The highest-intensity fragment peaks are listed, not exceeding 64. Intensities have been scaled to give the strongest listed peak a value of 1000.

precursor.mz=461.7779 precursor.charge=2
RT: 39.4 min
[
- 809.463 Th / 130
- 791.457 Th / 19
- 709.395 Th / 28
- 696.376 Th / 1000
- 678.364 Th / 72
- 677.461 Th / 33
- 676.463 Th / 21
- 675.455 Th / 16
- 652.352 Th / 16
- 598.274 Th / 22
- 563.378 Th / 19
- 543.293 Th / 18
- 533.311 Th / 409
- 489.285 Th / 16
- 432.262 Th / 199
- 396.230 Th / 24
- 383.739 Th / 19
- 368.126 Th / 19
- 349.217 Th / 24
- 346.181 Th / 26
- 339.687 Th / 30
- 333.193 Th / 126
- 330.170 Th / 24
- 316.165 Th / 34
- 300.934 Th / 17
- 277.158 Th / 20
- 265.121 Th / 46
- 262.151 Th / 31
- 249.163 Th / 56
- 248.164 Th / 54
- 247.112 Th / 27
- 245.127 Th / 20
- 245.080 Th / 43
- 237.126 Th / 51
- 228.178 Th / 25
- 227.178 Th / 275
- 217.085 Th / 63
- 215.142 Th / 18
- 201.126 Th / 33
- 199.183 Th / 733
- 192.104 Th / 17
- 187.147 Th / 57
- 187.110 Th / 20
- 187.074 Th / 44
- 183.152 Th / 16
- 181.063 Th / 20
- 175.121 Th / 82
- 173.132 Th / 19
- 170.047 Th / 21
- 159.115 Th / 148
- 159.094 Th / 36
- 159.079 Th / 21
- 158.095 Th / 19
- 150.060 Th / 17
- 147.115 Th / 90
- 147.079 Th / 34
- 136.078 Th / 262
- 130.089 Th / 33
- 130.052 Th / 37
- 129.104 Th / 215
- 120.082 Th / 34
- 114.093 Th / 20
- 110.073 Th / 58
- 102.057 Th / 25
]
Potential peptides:
- LLYTVASR - firm
Formula: C42H71N11O12
Calculated mass: 921.5284 Da
Precursor mass error: +13.9 ppm
Bonds covered: 7 of 7
Residues whose order the peaks leave open: none
Ion assignments:
immonium Y	136.078
y1-NH3+	158.095
internal AS	159.079
internal TV-CO	173.132
y1+	175.121
a2+	199.183
internal TV	201.126
b2+	227.178
internal YT-CO	237.126
y2-NH3+	245.127
internal YT-H2O	247.112
internal LY-CO	249.163
y2+	262.151
internal YT	265.121
internal LY	277.158
y3-NH3+	316.165
y3+	333.193
y6-H2O++	339.687
y7-H2O++	396.230
y4+	432.262
y5+	533.311
y6-H2O+	678.364
y6+	696.376
y7-H2O+	791.457
y7+	809.463

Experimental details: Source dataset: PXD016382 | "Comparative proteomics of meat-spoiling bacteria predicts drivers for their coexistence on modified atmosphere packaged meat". Proteins were cut into peptides with trypsin. These are HCD spectra acquired on Q Exactive HF-X.